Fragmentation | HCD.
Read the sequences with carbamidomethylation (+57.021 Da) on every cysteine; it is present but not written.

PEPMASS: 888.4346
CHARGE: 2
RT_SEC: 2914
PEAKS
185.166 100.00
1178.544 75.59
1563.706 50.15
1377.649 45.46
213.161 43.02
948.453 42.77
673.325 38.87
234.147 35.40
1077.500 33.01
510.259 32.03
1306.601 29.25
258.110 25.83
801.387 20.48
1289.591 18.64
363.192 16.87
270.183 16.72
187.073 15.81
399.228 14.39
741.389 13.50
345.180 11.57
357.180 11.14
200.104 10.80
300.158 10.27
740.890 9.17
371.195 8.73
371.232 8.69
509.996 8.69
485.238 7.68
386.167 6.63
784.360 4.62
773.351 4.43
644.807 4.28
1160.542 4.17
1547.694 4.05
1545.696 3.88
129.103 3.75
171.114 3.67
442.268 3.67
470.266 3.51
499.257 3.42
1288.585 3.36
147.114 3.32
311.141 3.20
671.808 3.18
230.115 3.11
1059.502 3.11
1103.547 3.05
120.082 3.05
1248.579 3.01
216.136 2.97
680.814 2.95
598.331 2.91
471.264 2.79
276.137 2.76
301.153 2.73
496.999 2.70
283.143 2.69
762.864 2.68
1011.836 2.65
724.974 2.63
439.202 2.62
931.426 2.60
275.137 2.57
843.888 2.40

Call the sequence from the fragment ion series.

The precursor has m/z 888.4346 and charge 2+, which gives a neutral mass of 1774.855 Da.

y-ion series, C-terminus onward, starting at 19.018 (water plus a proton):
y1 147.114: +128.096 = K
y2 234.147: +87.033 = S
y3 363.192: +129.045 = E
y4 510.259: +147.067 = F
y5 673.325: +163.066 = Y
y6 801.387: +128.062 = Q
y7 948.453: +147.066 = F
y8 1077.500: +129.047 = E
y9 1178.544: +101.044 = T
y10 1306.601: +128.057 = Q
y11 1377.649: +71.048 = A
y13 1563.706: +186.057 = a mass that would fit A + D, or E + G
MH+ exceeds the last y ion by 212.16, corresponding to a mass that would fit L/I + V

b series, reading in from the N-terminus, initial value a proton (1.007):
b2 213.161: +212.154 = a mass that would fit L/I + V
b3 270.183: +57.022 = G
b4 399.228: +129.045 = E
b5 470.266: +71.038 = A
b6 598.331: +128.065 = Q
b? 1103.547: +505.216 = a stretch that the mass alone does not identify

Sequence with mass gaps: {212.154}GEAQTEFQYFESK.

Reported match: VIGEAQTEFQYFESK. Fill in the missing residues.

VI accounts for the 212.154 gap (calc. 212.152).
Whole peptide: calculated 1774.841 Da, measured 1774.855.

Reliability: secure, 99%
Fragment ions:
147.114,y1
234.147,y2
363.192,y3
510.259,y4
673.325,y5
801.387,y6
948.453,y7
1077.500,y8
1178.544,y9
1306.601,y10
1377.649,y11
1563.706,y13
213.161,b2
270.183,b3
399.228,b4
470.266,b5
598.331,b6
1103.547,b10
129.103,y1-H2O
216.136,y2-H2O
345.180,y3-H2O
784.360,y6-NH3
931.426,y7-NH3
1059.502,y8-H2O
1160.542,y9-H2O
1288.585,y10-H2O
1289.591,y10-NH3
644.807,y10-H2O++
680.814,y11-NH3++
1545.696,y13-H2O
773.351,y13-H2O++
185.166,a2
371.232,a4
442.268,a5
171.114,internal IG
187.073,internal GE
200.104,internal AQ
230.115,internal QT
258.110,internal GEA
276.137,internal FQ
283.143,internal AQT-H2O
300.158,internal IGE
301.153,internal AQT
311.141,internal YF
371.195,internal IGEA
439.202,internal FQY
120.082,F immonium